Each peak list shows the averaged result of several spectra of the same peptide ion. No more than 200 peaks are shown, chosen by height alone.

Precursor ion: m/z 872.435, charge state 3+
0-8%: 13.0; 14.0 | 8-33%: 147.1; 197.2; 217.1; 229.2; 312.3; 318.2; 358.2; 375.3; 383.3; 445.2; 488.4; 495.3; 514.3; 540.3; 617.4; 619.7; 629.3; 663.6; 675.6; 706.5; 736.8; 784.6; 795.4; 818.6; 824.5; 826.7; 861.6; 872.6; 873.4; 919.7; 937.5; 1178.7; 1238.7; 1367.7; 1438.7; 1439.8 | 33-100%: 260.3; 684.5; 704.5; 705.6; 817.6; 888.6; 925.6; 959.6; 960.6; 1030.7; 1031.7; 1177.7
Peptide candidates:
1. TTDLPHM[Oxidation]LPSEEAFAAAISELDIK (99%)
Modifications: oxidation on M7; Monoisotopic mass: 2614.2836 Da; Matched intensity: 72%; Backbone bonds with an ion: 15 of 23; Order taken from the database: T1-D3, L4-L8, P9-E11
Explained peaks:
147.1	y1
260.3	y2
318.2	b3
358.2	y3-NH3
375.3	y3
488.4	y4
617.4	y5
675.6	b12-H2O^2
684.5	b12^2
704.5	y6
705.6	y6 M+1
784.6	b14-H2O^2
795.4	b7-NH3
817.6	y7
818.6	y7 M+1
888.6	y8
925.6	b8
959.6	y9
960.6	y9 M+1
1030.7	y10
1031.7	y10 M+1
1177.7	y11
1238.7	b11
1367.7	b12
1438.7	b13
1439.8	b13 M+1

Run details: Origin (species): Zea mays. Fragmentation: HCD. MS2 resolution: low (0.5 m/z tolerance).